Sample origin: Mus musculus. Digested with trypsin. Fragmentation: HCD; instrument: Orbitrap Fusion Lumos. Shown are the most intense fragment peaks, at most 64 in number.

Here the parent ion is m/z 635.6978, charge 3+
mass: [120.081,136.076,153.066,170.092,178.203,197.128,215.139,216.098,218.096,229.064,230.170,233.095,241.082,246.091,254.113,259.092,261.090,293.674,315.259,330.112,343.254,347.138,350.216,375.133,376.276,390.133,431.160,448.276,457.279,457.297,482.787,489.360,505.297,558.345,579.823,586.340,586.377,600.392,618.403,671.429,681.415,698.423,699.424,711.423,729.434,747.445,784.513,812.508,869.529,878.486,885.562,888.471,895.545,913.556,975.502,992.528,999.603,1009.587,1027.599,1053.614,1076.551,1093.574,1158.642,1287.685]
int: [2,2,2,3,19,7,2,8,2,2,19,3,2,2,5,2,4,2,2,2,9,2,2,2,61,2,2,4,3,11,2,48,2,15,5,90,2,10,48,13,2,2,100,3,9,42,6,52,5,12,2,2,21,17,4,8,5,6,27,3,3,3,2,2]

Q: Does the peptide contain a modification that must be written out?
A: Yes - a TMT 6/10/11-plex tag on the N-terminus and a TMT 6/10/11-plex tag on K12.

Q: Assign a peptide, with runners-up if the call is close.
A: (+229.16)-LNELLTNMEELK(+229.16), almost certain, 99%

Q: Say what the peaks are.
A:
197.128 internal LT-18
215.139 internal LT
216.098 internal TN
218.096 internal NM-28
230.170 cleaved tag
233.095 internal ME-28
241.082 internal EE-18
246.091 internal NM
259.092 internal EE
261.090 internal ME
315.259 a1
343.254 b1
347.138 internal TNM
375.133 internal NME
376.276 y1
390.133 internal MEE
457.297 b2
489.360 y2
558.345 a3
586.340 b3
600.392 y3-18
618.403 y3
671.429 a4
681.415 b4-18
699.424 b4
729.434 y4-18
747.445 y4
784.513 a5
812.508 b5
878.486 y5
885.562 a6
895.545 b6-18
913.556 b6
975.502 y6-17
992.528 y6
999.603 a7
1009.587 b7-18
1027.599 b7
1076.551 y7-17
1093.574 y7
1158.642 b8
1287.685 b9

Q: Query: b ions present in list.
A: b1, b2, b3, b4, b5, b6, b7, b8 and b9.

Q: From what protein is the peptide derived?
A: Regulator of microtubule dynamics protein 2 (Rmdn2, Q8BSE0), residues 79 to 90.